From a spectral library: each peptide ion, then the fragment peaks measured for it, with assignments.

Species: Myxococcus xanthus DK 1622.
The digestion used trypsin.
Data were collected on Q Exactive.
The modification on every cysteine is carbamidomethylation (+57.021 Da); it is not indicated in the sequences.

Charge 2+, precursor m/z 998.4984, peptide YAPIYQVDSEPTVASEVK
147.113 <10> = y1 / 157.133 <3>
169.097 <6> = AP internal / 171.113 <3> = VA internal
175.119 <7> / 181.097 <9>
183.149 <100> = PI-28 internal / 185.128 <2>
205.097 <3> / 207.113 <12> = a2
211.144 <73> = PI internal / 228.170 <7> = y2-18
235.107 <23> = b2 / 246.181 <18> = y2
262.151 <4> / 275.102 <5>
276.137 <2> / 276.166 <21>
282.181 <10> = API internal / 284.185 <3>
292.129 <32> = YQ internal / 327.132 <3>
332.159 <35> = b3 / 346.210 <2>
357.212 <4> = y3-18 / 369.212 <3> = PTVA internal
374.167 <3> / 374.208 <40> = PIY internal
375.216 <7> / 391.192 <3>
391.240 <11> / 405.214 <3> = IYQ internal
409.205 <3> / 417.250 <15> = a4
445.248 <17> = b4 / 462.257 <28> = y4
474.270 <8> / 496.241 <3>
502.196 <2> / 502.266 <50> = PIYQ internal
506.224 <8> = YQVD internal / 533.293 <40> = y5
537.270 <7> / 548.236 <3>
559.227 <2> / 567.276 <3>
573.331 <7> / 580.311 <9> = a5
585.289 <7> = PTVASE internal / 593.322 <3>
601.334 <22> = PIYQV internal / 608.306 <13> = b5
629.278 <3> / 632.362 <9> = y6
652.305 <6> / 684.354 <6>
716.362 <13> = PIYQVD internal / 717.356 <3>
736.364 <11> = b6 / 759.363 <2>
767.335 <3> / 767.866 <3> = y14-17(2+)
776.380 <2> = y14(2+) / 803.389 <6>
830.461 <74> = y8 / 835.438 <3> = b7
836.431 <3> / 872.949 <2>
881.449 <30> = y16(2+) / 916.955 <2>
930.399 <7> / 932.434 <12>
941.058 <3> / 959.501 <13> = y9
989.571 <3> / 990.064 <6>
1015.458 <3> / 1046.537 <40> = y10
1077.466 <9> / 1143.535 <6>
1144.556 <3> / 1161.563 <92> = y11
1205.533 <3> / 1229.607 <2>
1242.605 <3> / 1260.632 <69> = y12
1306.577 <6> / 1307.553 <3>
1370.655 <3> / 1371.663 <25> = y13-17
1388.690 <40> = y13 / 1420.619 <8>
1421.599 <6> / 1422.644 <3>
1516.734 <3> = b14-18 / 1517.701 <3> = b14-17
1533.719 <6> / 1551.751 <58> = y14
1664.826 <7> = y15 / 1761.862 <2>
Estimated confidence: 0.99

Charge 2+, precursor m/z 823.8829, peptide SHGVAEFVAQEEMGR
129.102 <3> / 152.081 <3>
166.061 <4> / 167.093 <5> = HG-28 internal
175.119 <6> = y1 / 179.093 <4>
180.077 <2> / 195.088 <9> = HG internal
197.104 <15> = a2 / 197.130 <2>
207.088 <4> = b2-18 / 208.072 <18>
225.098 <100> = b2 / 232.141 <4> = y2
253.075 <3> / 264.110 <5> = b3-18
281.070 <7> / 282.120 <55> = b3
294.155 <2> = HGV internal / 322.150 <2>
345.225 <2> / 353.193 <16> = a4
363.179 <9> = y3 / 381.188 <28> = b4
410.113 <5> / 424.230 <3> = a5
434.213 <3> = b5-18 / 452.225 <16> = b5
492.225 <7> = y4 / 497.147 <2>
528.219 <3> / 545.341 <2>
553.273 <3> = a6 / 561.226 <2>
563.259 <2> = b6-18 / 581.268 <13> = b6
609.751 <3> / 621.263 <5> = y5
675.284 <2> / 700.336 <2> = a7
710.325 <2> = b7-18 / 728.334 <10> = b7
732.307 <2> / 749.326 <7> = y6
780.367 <8> = y14(2+) / 791.357 <3>
794.400 <8> / 797.358 <17>
799.412 <2> = a8 / 805.874 <2>
806.363 <3> / 809.396 <1> = b8-18
814.868 <5> / 820.361 <26> = y7
827.405 <7> = b8 / 898.437 <4> = b9
919.430 <19> = y8 / 1062.560 <2>
1066.498 <28> = y9 / 1121.444 <5>
1149.587 <3> / 1177.531 <2> = y10-18
1195.543 <25> = y10 / 1236.623 <3>
1266.579 <50> = y11 / 1317.564 <2>
1365.648 <14> = y12 / 1405.651 <2> = y13-17
1422.668 <69> = y13 / 1424.646 <3>
Estimated confidence: 0.99

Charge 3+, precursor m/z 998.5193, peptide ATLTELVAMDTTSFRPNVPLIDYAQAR
212.103 <3> = PN internal / 215.139 <7> = TL internal
219.112 <1> / 227.175 <2> = LI internal
231.097 <6> = TE internal / 243.134 <2> = EL internal
268.166 <15> = b3-18 / 284.124 <2>
286.176 <2> = b3 / 298.176 <4> = TLT-18 internal
311.172 <2> = PNV internal / 316.188 <3> = TLT internal
326.172 <5> = LTE-18 internal / 342.202 <3> = ELV internal
344.182 <13> = LTE internal / 352.188 <3>
367.160 <2> / 367.234 <2>
369.213 <7> = b4-18 / 385.173 <3>
387.224 <6> = b4 / 397.208 <2>
415.219 <3> / 425.240 <2>
427.220 <4> / 439.257 <2> = PLID internal
443.248 <3> = TELV internal / 457.265 <4> = LTEL internal
470.260 <3> / 480.247 <9>
498.256 <16> = b5-18 / 514.288 <2>
516.266 <7> = b5 / 538.321 <2>
540.303 <4> / 558.313 <2>
566.317 <3> / 579.313 <3>
583.343 <3> / 584.330 <2>
593.330 <7> / 597.327 <4>
599.291 <1> / 601.357 <3> = a6
608.315 <28> = y5 / 611.340 <17> = b6-18
615.338 <1> / 629.354 <10> = b6
639.369 <3> / 682.385 <2>
683.393 <2> / 692.399 <3>
700.401 <2> / 710.410 <10> = b7-18
711.405 <2> / 723.342 <3> = y6
728.421 <5> = b7 / 756.916 <8> = y13(2+)
781.447 <4> = b8-18 / 782.437 <2>
799.449 <4> = b8 / 830.454 <5> = y14(2+)
830.952 <5> = y14(2+) iso1 / 836.425 <2> = y7
873.966 <8> = y15(2+) / 910.412 <3>
924.490 <6> = y16(2+) / 965.999 <1>
975.017 <26> = y17(2+) / 1023.533 <2> = y18-18(2+)
1024.016 <2> = y18-17(2+) / 1029.520 <2>
1032.531 <28> = y18(2+) / 1046.563 <11> = y9
1048.535 <1> / 1089.550 <2>
1098.049 <49> = y19(2+) / 1124.558 <3> = y20-18(2+)
1125.060 <5> = y20-17(2+) / 1131.599 <1>
1133.569 <100> = y20(2+) / 1134.262 <2>
1174.100 <1> = y21-18(2+) / 1174.594 <3> = y21-17(2+)
1183.103 <55> = y21(2+) / 1200.092 <4>
1220.581 <2> / 1239.650 <32> = y22(2+)
1241.122 <5> / 1277.644 <2>
1295.165 <2> = y23-18(2+) / 1304.176 <14> = y23(2+)
1354.693 <16> = y24(2+) / 1356.724 <11> = y12
1411.238 <3> = y25(2+) / 1587.781 <2>
1637.783 <2> / 1658.837 <5>
1757.877 <3> / 1870.979 <2>
Estimated confidence: 0.99